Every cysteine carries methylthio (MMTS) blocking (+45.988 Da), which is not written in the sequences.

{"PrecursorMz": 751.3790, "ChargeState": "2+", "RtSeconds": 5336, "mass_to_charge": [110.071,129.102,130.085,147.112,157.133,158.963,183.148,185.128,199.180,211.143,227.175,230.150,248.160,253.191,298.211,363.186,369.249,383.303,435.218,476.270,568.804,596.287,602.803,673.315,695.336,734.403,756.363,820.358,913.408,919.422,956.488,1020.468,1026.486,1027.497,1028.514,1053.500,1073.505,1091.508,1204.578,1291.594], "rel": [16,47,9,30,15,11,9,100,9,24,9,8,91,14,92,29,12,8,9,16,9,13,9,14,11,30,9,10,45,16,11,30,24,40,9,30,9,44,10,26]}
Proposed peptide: LPTHDSDFIIDTK, probability 0.99
Formula: C67H104N16O23
Monoisotopic mass: 1500.7460 Da
Precursor error: -1.7 ppm
Backbone bonds with an ion: 7 of 12
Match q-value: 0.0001
Protein's organism: Saccharomyces cerevisiae
Measured neutral mass: 1500.743 Da
Interpreted peaks:
248.16: y2
129.10: y1-18
913.41: b8
147.11: y1
1053.50: y9
363.19: y3
1026.49: b9
211.14: b2
110.07: Imm-H
476.27: y4
183.15: a2
130.09: y1-17
230.15: y2-18

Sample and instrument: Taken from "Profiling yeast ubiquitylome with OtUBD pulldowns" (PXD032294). Species sampled: Saccharomyces cerevisiae. Recorded for this sample: material: whole cell lysate, affinity pulldown eluate; medium: YPD; time: mid-exponential phase. Proteolysis was carried out with trypsin. For these measurements the instrument was Q Exactive.